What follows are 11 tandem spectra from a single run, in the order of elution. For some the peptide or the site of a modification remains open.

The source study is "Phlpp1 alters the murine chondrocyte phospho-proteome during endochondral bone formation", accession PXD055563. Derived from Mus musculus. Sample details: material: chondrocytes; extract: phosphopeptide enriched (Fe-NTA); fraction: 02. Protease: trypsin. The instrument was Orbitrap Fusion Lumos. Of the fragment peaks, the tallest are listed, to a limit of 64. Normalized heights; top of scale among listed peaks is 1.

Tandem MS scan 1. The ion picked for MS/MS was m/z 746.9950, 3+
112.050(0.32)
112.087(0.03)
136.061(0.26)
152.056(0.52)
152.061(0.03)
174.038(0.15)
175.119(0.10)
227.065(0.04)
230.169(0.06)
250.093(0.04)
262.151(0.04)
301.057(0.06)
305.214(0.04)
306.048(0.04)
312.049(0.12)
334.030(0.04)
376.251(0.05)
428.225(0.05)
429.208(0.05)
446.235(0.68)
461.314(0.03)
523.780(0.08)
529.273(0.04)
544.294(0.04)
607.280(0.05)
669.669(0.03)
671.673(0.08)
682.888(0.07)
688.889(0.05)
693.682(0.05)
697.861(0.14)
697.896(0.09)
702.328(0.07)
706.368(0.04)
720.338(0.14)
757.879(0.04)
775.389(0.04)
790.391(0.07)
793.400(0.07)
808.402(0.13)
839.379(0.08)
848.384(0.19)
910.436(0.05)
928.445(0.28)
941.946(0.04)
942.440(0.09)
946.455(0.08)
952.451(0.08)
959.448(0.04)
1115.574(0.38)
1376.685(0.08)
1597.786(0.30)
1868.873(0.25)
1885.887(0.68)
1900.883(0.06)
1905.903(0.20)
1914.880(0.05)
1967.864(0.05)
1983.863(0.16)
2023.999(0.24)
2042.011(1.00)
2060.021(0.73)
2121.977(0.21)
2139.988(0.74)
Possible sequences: {"[TMTpro]-AENSSPRS[Phospho]PSSQT[Phospho]PSSR": 0.95}
Precursor mass error: -0.4 ppm
Matched intensity: 22%
From protein: Denticleless protein homolog (Dtl, Q3TLR7)
Fragment ions:
446.235	y4
1115.574	b8-H3PO4
928.445	y9-H3PO4
848.384	b13-H3PO4(2+)
175.119	y1
523.780	b7(2+)
793.400	b5
428.225	y4-H2O
607.280	b8(2+)
376.251	b1
429.208	y4-NH3
775.389	b5-H2O
706.368	b4
262.151	y2
757.879	b12-H3PO4(2+)
305.214	tag ion
529.273	y5-H3PO4
112.087	imm R-NH3

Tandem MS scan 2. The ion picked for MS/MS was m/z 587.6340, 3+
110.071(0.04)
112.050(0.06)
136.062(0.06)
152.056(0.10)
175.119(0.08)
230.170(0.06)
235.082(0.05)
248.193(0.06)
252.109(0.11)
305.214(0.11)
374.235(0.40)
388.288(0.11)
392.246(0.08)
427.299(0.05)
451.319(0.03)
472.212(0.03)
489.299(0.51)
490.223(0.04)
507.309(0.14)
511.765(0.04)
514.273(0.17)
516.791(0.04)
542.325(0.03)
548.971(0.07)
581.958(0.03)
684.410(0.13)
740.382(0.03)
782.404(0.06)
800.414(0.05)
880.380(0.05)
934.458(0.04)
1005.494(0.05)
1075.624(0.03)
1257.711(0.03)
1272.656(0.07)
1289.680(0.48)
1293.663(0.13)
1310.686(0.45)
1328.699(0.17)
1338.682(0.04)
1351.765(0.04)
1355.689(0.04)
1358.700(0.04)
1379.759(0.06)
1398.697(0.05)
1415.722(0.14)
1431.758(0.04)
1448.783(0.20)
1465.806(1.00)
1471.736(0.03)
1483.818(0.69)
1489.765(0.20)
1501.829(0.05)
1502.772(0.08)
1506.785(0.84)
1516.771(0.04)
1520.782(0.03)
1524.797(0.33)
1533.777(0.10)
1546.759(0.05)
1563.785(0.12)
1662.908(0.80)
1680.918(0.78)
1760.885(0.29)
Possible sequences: {"[TMTpro]-S[Phospho]PAVASGHRPGAGGR": 0.90}
Precursor mass error: -0.1 ppm
Matched intensity: 14%
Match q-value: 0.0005
From protein: Intracellular hyaluronan-binding protein 4 (Habp4, Q9JKS5)
Fragment ions:
1289.680	y14
1760.885	parent
514.273	y6
305.214	tag ion
175.119	y1
1272.656	y14-NH3
1005.494	y11-NH3
511.765	y11(2+)
110.071	imm H
934.458	y10-NH3
542.325	b3-H3PO4
472.212	b1
581.958	parent-NH3(3+)

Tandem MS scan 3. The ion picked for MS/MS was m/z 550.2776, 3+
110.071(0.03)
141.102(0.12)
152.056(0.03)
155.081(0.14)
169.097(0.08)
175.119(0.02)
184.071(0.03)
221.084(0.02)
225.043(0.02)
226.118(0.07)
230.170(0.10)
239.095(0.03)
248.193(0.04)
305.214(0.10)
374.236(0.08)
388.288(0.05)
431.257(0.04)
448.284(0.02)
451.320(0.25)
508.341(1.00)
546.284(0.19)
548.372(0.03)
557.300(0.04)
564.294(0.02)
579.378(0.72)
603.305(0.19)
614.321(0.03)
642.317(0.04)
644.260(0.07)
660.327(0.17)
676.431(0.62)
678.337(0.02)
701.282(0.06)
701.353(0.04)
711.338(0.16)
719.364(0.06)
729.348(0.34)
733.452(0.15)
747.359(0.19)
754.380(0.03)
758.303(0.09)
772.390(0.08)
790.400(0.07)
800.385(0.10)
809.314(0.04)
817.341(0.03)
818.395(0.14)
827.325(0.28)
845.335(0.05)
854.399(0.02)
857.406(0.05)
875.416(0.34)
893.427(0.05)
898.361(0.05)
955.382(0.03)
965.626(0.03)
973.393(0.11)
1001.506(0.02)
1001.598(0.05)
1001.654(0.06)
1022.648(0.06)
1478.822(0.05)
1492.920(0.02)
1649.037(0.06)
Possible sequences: {"[TMTpro]-S[Phospho]GDGGSAGPAGK[TMTpro]": 0.99}
Precursor mass error: -0.3 ppm
Matched intensity: 72%
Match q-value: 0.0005
From protein: Protein CDV3 (Cdv3, Q4VAA2)
Fragment ions:
508.341	y2
579.378	y3
676.431	y4
875.416	b8-H3PO4
827.325	b6-H2O
451.320	y1
747.359	b6-H3PO4
603.305	b4-H3PO4
546.284	b3-H3PO4
660.327	b5-H3PO4
733.452	y5
818.395	b7-H3PO4
155.081	int GP
141.102	int PA-CO
973.393	b8
305.214	tag ion
758.303	b5
169.097	int PA
644.260	b3
226.118	int AGP
701.282	b4
845.335	b6
898.361	b7-H2O
431.257	b2-H3PO4
817.341	a6
955.382	b8-H2O

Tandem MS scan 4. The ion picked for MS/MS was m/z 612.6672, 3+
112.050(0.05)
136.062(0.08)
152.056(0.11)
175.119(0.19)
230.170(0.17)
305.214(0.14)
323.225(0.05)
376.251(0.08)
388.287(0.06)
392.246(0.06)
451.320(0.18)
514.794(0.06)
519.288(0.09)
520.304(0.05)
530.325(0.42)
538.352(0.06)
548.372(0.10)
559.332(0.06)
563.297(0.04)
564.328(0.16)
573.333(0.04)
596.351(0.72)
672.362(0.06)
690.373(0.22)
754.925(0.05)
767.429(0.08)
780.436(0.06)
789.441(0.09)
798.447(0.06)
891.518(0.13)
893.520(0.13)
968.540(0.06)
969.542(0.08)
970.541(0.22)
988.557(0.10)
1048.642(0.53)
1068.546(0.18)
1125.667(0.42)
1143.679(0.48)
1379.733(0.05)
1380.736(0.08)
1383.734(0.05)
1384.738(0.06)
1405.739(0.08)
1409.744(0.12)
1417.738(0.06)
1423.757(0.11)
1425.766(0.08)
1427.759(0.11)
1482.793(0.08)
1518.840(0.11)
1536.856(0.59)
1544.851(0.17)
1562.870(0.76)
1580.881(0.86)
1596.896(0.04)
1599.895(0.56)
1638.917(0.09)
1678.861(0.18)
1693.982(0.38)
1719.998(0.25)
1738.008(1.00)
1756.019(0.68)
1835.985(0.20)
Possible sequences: {"[TMTpro]-SQTS[Phospho]PK[TMTpro]GSLSR": 0.80, "[TMTpro]-SQT[Phospho]SPK[TMTpro]GSLSR": 0.10}
The peaks do not settle the modification site.
From protein: Serine/arginine repetitive matrix protein 2 (Srrm2, Q8BTI8)
Fragment ions for the leading candidate:
1048.642	y7
690.373	b4-H3PO4
1835.985	parent
175.119	y1
305.214	tag ion
519.288	y5
559.332	y8-H3PO4(2+)
392.246	b1
520.304	b2

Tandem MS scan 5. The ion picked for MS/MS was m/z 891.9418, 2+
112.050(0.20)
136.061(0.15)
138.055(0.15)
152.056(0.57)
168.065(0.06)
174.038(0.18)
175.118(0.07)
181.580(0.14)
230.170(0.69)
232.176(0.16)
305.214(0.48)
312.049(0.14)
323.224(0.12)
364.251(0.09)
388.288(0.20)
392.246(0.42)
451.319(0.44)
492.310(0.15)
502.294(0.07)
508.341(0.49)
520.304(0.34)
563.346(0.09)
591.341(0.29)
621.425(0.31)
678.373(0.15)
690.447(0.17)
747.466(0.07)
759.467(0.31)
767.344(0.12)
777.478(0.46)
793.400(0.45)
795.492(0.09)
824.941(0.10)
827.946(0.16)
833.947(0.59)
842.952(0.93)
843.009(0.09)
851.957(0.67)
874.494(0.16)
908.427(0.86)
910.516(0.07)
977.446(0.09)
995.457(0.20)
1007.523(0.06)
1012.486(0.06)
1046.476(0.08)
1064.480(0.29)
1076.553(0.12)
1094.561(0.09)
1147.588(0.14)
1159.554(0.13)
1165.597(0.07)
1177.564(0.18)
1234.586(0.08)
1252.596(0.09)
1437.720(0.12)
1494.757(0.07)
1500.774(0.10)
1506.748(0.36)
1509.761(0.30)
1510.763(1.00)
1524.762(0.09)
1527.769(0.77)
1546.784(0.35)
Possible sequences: {"[TMTpro]-SQASDDSS[Phospho]LGK[TMTpro]": 0.98}
Precursor mass error: -0.2 ppm
Matched intensity: 45%
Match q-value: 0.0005
From protein: GATOR1 complex protein DEPDC5 (Depdc5, P61460)
Fragment ions:
842.952	parent-H3PO4(2+)
908.427	b6
508.341	y2
305.214	tag ion
777.478	y5-H3PO4
793.400	b5
451.319	y1
392.246	b1
520.304	b2
621.425	y3
591.341	b3
1064.480	b8-H3PO4
995.457	b7
1177.564	b9-H3PO4
690.447	y4-H3PO4
678.373	b4
492.310	a2
977.446	b7-H2O
364.251	a1
1094.561	y8-H3PO4
563.346	a3
1234.586	b10-H3PO4
502.294	b2-H2O
1165.597	y9-H3PO4
1007.523	y7-H3PO4

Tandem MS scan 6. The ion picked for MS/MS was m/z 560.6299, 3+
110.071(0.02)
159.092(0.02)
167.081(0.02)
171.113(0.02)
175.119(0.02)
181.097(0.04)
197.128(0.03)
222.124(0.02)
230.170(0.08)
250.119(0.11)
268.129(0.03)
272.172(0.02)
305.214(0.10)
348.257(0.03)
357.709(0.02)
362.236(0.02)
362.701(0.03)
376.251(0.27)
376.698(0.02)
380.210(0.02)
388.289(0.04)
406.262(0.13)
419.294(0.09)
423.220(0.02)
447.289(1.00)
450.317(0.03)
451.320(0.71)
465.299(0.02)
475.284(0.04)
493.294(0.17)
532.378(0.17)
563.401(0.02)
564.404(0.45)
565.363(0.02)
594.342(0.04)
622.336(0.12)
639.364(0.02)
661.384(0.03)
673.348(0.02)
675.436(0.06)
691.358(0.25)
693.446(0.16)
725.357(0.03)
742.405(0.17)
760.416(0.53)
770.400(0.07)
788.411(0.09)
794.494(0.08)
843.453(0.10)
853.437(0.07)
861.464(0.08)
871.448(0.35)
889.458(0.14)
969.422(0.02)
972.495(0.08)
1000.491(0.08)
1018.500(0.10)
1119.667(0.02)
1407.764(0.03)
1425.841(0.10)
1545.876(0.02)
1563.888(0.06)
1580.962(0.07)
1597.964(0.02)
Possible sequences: {"[TMTpro]-TSES[Phospho]PTELK[TMTpro]": 0.99}
Precursor mass error: +0.2 ppm
Matched intensity: 39%
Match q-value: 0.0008
From protein: Rho guanine nucleotide exchange factor 28 (Arhgef28, P97433)
Fragment ions:
451.320	y1
564.404	y2
691.358	b4-H3PO4
493.294	b2
693.446	y3
889.458	b6-H3PO4
406.262	b1
622.336	b3
305.214	tag ion
1018.500	b7-H3PO4
788.411	b5-H3PO4
794.494	y4
675.436	y3-H2O
594.342	a3
475.284	b2-H2O
465.299	a2
969.422	b6-H2O

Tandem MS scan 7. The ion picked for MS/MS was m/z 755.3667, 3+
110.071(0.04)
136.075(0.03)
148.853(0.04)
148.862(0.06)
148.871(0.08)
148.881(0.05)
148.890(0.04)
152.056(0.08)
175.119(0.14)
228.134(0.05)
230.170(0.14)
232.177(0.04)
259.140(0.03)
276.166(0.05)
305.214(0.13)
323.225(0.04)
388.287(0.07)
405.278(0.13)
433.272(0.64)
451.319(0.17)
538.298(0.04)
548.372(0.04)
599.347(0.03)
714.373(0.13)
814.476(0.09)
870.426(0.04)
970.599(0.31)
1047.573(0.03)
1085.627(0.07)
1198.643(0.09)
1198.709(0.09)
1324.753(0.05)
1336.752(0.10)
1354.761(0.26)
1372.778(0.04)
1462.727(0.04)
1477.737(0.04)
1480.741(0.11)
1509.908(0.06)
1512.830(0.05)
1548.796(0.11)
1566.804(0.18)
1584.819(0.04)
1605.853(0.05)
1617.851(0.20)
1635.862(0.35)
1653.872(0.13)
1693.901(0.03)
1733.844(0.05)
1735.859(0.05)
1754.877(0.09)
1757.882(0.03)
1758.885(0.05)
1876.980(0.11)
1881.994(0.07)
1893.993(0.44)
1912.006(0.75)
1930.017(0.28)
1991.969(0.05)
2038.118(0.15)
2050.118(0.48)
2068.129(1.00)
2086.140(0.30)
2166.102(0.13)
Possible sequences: {"[TMTpro]-QPS[Phospho]DSS[Phospho]IDK[TMTpro]YVTR": 0.60, "[TMTpro]-QPS[Phospho]DS[Phospho]SIDK[TMTpro]YVTR": 0.40}
The peaks do not settle the modification site.
From protein: Huntingtin (Htt, P42859)
Fragment ions for the leading candidate:
433.272	b1
970.599	y5
1354.761	y9-H3PO4
175.119	y1
714.373	b4-H3PO4
305.214	tag ion
405.278	a1
1198.709	y7
1085.627	y6
276.166	y2
1733.844	y12-H3PO4
538.298	y4
599.347	b3-H3PO4
136.075	imm Y
259.140	y2-NH3

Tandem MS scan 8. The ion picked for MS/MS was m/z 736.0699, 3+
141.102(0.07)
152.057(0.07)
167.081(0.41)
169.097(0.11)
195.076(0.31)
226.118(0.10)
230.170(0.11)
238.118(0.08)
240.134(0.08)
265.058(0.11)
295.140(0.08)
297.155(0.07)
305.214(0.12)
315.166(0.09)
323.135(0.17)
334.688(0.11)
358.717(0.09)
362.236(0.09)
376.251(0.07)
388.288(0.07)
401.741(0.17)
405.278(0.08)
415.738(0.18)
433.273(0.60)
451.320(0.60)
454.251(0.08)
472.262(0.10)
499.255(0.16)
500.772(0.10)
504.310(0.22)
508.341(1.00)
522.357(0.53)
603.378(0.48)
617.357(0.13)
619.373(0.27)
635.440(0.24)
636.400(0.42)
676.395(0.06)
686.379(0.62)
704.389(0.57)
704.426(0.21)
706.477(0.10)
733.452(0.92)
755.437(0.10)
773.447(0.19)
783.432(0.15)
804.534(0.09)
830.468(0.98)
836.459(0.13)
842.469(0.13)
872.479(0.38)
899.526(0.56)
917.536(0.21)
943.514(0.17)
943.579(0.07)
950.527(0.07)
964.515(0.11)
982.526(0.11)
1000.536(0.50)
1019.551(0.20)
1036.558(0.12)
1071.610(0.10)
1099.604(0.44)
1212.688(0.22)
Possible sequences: {"[TMTpro]-AGAVTSSASLSS[Phospho]PALAK[TMTpro]": 0.60, "[TMTpro]-AGAVTSSASLS[Phospho]SPALAK[TMTpro]": 0.20, "[TMTpro]-AGAVTS[Phospho]SASLSSPALAK[TMTpro]": 0.10}
The peaks do not settle the modification site.
From protein: Treacle protein (Tcof1, O08784)
Fragment ions for the leading candidate:
433.273	b2
451.320	y1
522.357	y2
603.378	b4
635.440	y3
504.310	b3
704.426	b5
773.447	b6-H2O
1036.558	b9
305.214	tag ion
706.477	y4
405.278	a2
376.251	b1

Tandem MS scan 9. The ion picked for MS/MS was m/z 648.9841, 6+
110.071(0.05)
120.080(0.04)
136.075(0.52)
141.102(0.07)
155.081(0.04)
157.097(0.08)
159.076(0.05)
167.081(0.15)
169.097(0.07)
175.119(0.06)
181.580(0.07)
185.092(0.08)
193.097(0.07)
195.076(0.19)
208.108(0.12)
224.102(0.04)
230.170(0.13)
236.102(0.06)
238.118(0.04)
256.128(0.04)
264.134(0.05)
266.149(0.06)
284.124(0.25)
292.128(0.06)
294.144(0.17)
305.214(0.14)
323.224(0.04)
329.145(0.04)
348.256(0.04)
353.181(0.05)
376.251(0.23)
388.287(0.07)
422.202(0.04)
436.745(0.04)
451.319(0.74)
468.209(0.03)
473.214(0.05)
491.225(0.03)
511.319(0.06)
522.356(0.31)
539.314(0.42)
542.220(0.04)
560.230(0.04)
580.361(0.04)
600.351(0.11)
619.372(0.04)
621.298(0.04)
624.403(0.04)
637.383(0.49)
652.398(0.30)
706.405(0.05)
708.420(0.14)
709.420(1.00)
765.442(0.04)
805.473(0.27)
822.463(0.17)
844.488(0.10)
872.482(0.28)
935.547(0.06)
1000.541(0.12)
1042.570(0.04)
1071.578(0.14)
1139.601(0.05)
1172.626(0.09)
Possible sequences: {"[TMTpro]-AYLGYQATPSGSSGSLSTSSSSSPPGT[Phospho]PSPADAK[TMTpro]": 0.20, "[TMTpro]-AYLGYQATPSGSSGSLSTSSSSSPPGTPS[Phospho]PADAK[TMTpro]": 0.20, "[TMTpro]-AYLGYQATPSGSSGSLSTSSSSS[Phospho]PPGTPSPADAK[TMTpro]": 0.15, "anything else": 0.45}
The peaks do not settle the modification site.
Fragment ions for the leading candidate:
709.420	b4
451.319	y1
136.075	imm Y
637.383	y3
539.314	b2
522.356	y2
652.398	b3
872.482	b5
805.473	y5
284.124	int PAD
376.251	b1
167.081	int PS-H2O
305.214	tag ion
1071.578	b7
708.420	y4
1000.541	b6
844.488	a5
1172.626	b8
185.092	int PS
157.097	int PS-CO
169.097	int PA
141.102	int PA-CO
511.319	a2
292.128	int YQ
264.134	int YQ-CO
353.181	int PSPA
329.145	int PSGS
348.256	a1
624.403	a3
256.128	int SPA
155.081	int PG
238.118	int SPA-H2O
619.372	y3-H2O
468.209	int PSPAD

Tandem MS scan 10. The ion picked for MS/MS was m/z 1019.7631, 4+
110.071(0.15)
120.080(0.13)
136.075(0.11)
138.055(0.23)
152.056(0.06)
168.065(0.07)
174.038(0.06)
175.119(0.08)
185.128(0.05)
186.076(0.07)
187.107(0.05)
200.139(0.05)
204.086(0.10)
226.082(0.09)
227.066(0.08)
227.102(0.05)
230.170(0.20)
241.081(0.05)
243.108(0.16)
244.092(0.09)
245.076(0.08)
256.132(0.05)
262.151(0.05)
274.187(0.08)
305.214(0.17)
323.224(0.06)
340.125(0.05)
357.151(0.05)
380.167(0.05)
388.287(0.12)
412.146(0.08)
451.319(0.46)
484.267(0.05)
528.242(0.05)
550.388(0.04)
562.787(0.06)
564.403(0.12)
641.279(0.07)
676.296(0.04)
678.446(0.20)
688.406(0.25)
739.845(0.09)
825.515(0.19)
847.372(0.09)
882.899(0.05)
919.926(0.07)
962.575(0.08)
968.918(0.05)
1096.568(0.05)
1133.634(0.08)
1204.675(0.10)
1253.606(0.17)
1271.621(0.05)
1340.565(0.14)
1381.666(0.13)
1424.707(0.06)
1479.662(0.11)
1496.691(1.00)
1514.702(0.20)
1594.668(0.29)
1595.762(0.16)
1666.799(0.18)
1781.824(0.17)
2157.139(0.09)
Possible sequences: {"[TMTpro]-SRASGS[Phospho]YEEQDVANGINQNVALAIAGNHFNLK[TMTpro]": 0.45, "[TMTpro]-SRAS[Phospho]GSYEEQDVANGINQNVALAIAGNHFNLK[TMTpro]": 0.35, "[TMTpro]-S[Phospho]RASGSYEEQDVANGINQNVALAIAGNHFNLK[TMTpro]": 0.10}
The peaks do not settle the modification site.
From protein: Dedicator of cytokinesis protein 8 (Dock8, Q8C147)
Fragment ions for the leading candidate:
1496.691	b11-H3PO4
451.319	y1
1594.668	b11
688.406	b4-H2O
678.446	y3
825.515	y4
1666.799	b13-H3PO4
1253.606	b9-H3PO4
305.214	tag ion
243.108	int NQ
1595.762	b12-H3PO4
110.071	imm H
1381.666	b10-H3PO4
120.080	imm F
564.403	y2
136.075	imm Y
1204.675	y8
244.092	int QD
847.372	b12(2+)
962.575	y5
1133.634	y7
562.787	b8-H3PO4(2+)
357.151	int NQN
185.128	int AL
380.167	int AGNH
882.899	b13(2+)
676.296	b9(2+)

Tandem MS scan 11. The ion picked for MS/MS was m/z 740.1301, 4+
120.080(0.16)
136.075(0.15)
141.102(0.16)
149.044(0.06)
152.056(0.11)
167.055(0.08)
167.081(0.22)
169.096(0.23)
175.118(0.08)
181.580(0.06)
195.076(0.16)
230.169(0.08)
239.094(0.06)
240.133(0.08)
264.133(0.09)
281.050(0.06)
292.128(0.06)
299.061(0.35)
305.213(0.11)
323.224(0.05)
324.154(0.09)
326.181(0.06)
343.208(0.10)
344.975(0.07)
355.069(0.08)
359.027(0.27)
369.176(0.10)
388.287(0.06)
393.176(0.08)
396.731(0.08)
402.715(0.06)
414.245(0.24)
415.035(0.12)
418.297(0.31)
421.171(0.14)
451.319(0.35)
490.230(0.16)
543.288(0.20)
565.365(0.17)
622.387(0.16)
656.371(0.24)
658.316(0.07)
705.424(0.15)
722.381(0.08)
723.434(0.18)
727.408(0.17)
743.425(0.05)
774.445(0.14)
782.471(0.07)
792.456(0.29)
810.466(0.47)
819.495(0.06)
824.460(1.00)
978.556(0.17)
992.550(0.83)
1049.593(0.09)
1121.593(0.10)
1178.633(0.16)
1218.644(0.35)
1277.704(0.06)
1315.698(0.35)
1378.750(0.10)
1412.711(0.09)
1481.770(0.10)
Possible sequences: {"[TMTpro]-LFGTSPAAEVTPS[Phospho]PPEPAPALEAPAR": 0.95}
Precursor mass error: +0.2 ppm
Matched intensity: 67%
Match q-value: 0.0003
From protein: Rab-like protein 6 (Rabl6, Q5U3K5)
Fragment ions:
824.460	y8
992.550	y10
810.466	b5
1218.644	y12
1315.698	y13
418.297	b1
792.456	b5-H2O
656.371	y6
414.245	y4
169.096	int PA
543.288	y5
723.434	b4
978.556	b7
727.408	y7
565.365	b2
1178.633	b9
622.387	b3
120.080	imm F
141.102	int PA-CO
705.424	b4-H2O
305.213	tag ion
1481.770	y15-H3PO4
1121.593	y11
1378.750	b11
369.176	int PAAE
343.208	y3
1049.593	b8
324.154	int PPE
393.176	int FGTS
175.118	y1
240.133	int PAA
782.471	a5
1277.704	b10
326.181	y3-NH3